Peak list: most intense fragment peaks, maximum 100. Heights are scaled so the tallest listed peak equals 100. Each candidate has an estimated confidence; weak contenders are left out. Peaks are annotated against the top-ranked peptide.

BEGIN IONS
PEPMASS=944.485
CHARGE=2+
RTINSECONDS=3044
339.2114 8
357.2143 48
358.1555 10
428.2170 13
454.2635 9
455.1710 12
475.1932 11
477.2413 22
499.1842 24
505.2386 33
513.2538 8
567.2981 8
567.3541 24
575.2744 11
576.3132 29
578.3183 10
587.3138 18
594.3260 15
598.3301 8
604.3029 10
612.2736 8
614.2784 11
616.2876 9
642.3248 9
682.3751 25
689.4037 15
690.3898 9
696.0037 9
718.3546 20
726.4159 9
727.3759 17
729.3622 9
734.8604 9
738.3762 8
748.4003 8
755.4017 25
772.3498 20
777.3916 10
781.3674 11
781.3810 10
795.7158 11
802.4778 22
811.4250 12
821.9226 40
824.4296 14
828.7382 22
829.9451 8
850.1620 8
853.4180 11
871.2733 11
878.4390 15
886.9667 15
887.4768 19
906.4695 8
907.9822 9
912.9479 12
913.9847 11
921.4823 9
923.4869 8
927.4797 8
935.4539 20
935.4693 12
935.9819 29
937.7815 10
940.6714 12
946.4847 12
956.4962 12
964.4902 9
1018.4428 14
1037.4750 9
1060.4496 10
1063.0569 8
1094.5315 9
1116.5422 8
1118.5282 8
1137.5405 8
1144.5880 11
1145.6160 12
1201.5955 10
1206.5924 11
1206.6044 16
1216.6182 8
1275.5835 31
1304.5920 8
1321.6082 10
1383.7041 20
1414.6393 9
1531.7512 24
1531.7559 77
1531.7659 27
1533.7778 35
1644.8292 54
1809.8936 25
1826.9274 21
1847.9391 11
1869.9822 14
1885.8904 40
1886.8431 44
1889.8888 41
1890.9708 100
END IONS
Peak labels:
y_4: 505.2386
y_5: 604.3029
y_6: 718.3546
y_8: 964.4902
y_10: 1206.5924
y_11: 1321.6082
y_13: 1531.7559
y_14: 1644.8292
y_15++: 886.9667
b_3: 357.2143
b_4: 454.2635
b_5: 567.3541
b_6: 682.3751
b_12: 1383.7041
y_8-H2O: 946.4847
y_11-NH3: 1304.5920
b_8-H2O: 906.4695
parent-H2O++: 935.4693
parent-NH3++: 935.9819
Peptide candidates:
1. DKLPIDQNVFNVWDGK	high
Formula: C86H130N22O26 | Theoretical neutral mass: 1886.9527 Da | Intensity explained: 25% | Bonds covered: 10 of 15 | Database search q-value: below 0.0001

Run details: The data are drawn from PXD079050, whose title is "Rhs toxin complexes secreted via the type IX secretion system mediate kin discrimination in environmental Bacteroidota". The sample derives from Chryseobacterium nematophagum. Experimental condition: material: culture supernatant (secreted proteins); time: overnight culture; extract: TCA precipitation. Proteolytic enzyme: trypsin. The mass spectrometer was timsTOF HT.